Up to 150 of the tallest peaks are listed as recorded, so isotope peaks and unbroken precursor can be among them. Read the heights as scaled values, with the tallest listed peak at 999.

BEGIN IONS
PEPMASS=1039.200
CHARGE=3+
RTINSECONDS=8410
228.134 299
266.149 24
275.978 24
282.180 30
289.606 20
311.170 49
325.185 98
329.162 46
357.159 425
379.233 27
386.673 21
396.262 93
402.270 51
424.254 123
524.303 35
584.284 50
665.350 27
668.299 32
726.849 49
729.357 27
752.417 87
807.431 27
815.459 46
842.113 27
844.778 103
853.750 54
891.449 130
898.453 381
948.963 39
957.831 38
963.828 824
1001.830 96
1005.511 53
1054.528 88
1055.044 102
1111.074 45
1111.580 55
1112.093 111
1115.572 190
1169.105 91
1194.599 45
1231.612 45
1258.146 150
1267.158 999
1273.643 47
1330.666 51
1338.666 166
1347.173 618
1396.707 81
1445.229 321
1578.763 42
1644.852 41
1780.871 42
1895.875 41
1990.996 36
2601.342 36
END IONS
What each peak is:
402.270 → y4
815.459 → y8
1115.572 → y10 +HY
665.350 → y12^2 +VD
729.357 → y13^2 +Q
1780.871 → y16 +HSV
1054.528 → y19^2 +VID
1111.074 → y20^2 +L
228.134 → b2 +IN
325.185 → b3 +P
424.254 → b4 +V
584.284 → b5 +C[Carbamidomethyl]
1990.996 → y18-H2O
1258.146 → y23-NH3^2
396.262 → a4
1111.580 → y20^2 M+1
Candidate sequences: {"INPVC[Carbamidomethyl]PVDLVIDHSVQVDHYGNLEALAK": "very likely, 90%"}
Monoisotopic mass: 3114.5808 Da
Share of listed intensity explained: 21%
Backbone bonds with an ion: 12 of 27
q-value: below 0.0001
Order not fixed by the main ion series: I1-N2, P6-D8, V10-D12, H13-V15, V17-D18, H19-Y20, G21-E24, A25-K28

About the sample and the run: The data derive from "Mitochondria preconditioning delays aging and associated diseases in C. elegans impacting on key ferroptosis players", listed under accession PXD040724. Sampled organism(s): Caenorhabditis elegans. Experimental condition: material: whole worms; extract: tryptic digest of worm lysate. The peptides come from proteins digested with trypsin. The mass spectrometer was Q Exactive.